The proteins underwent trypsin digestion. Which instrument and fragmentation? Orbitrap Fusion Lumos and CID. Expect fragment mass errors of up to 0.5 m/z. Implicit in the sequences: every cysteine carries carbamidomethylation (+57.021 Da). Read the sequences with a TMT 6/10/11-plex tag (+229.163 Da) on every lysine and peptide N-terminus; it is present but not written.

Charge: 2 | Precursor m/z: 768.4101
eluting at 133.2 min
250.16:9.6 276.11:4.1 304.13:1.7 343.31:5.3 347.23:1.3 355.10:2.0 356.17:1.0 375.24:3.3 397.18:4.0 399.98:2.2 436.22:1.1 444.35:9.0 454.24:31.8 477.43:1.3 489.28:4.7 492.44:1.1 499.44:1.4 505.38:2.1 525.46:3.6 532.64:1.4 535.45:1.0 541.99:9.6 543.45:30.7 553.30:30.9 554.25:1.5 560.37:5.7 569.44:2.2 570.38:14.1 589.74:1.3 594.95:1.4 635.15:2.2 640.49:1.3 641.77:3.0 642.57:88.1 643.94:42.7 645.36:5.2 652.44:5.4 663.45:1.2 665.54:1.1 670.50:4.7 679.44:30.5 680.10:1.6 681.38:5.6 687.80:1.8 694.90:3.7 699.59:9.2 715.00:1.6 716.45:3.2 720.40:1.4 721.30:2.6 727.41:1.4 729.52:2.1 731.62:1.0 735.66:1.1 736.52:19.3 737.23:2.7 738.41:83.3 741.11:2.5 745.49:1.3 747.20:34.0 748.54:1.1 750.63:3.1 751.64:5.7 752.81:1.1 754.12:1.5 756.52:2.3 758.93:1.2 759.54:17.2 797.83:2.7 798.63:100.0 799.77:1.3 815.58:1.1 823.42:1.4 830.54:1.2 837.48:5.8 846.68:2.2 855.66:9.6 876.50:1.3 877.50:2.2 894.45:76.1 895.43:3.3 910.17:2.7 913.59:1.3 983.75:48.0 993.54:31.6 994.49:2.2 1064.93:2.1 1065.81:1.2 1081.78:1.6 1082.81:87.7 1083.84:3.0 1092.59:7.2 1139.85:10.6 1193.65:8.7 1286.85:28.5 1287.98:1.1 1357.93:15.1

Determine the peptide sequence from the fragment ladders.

At charge 2+, a precursor m/z of 768.4101 gives a neutral mass of 1534.806 Da.

Beginning at water plus a proton (19.018), read the y ions from the C-terminus:
y2 250.16: +231.14 = maybe A + C(+57.02); order not shown
y3 397.18: +147.02 = perhaps F, or M(+15.99)
y4 454.24: +57.06 = G
y5 553.30: +99.06 = V
y6 681.38: +128.08 = Q
y7 738.41: +57.03 = G
y8 837.48: +99.07 = V
y9 894.45: +56.97 = G
y10 993.54: +99.09 = V
y11 1092.59: +99.05 = V
y12 1193.65: +101.06 = T
Taking the last y ion from MH+ leaves 342.16 = L/I with the terminal +229.16

We read the b series from the N-terminus, starting from a proton (1.007):
b1 343.31: +342.30 = L/I with the terminal +229.16
b2 444.35: +101.04 = T
b3 543.45: +99.10 = V
b4 642.57: +99.12 = V
b5 699.59: +57.02 = G
b6 798.63: +99.04 = V
b7 855.66: +57.03 = G
b8 983.75: +128.09 = Q
b9 1082.81: +99.06 = V
b10 1139.85: +57.04 = G
b11 1286.85: +147.00 = perhaps F, or M(+15.99)
b12 1357.93: +71.08 = A
Remaining mass between the last b ion and MH+ - H2O: 159.87 = C(+57.02)

Reading, N- to C-terminus: LTVVGVGQVG<147.00>AC (unresolved stretches are given as masses). Any L could be I.

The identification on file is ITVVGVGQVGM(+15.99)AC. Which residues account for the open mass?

M(+15.99) accounts for the 147.00 gap (calc. 147.035).
Peptide mass: 1534.805 Da (calculated).

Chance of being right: 0.99
Explained peaks:
y2	250.16
b1	343.31
y3	397.18
b2	444.35
y4	454.24
b3-H2O	525.46
b3	543.45
y5	553.30
y5 13C	554.25
b4	642.57
y6	681.38
b5	699.59
y7-NH3	721.30
y7	738.41
precursor-H2O^2	759.54
b6	798.63
b6 13C	799.77
y8	837.48
b7	855.66
y9-NH3	877.50
y9	894.45
y9 13C	895.43
b8	983.75
y10	993.54
y10 13C	994.49
b9	1082.81
b9 13C	1083.84
y11	1092.59
b10	1139.85
y12	1193.65
b11	1286.85
b11 13C	1287.98
b12	1357.93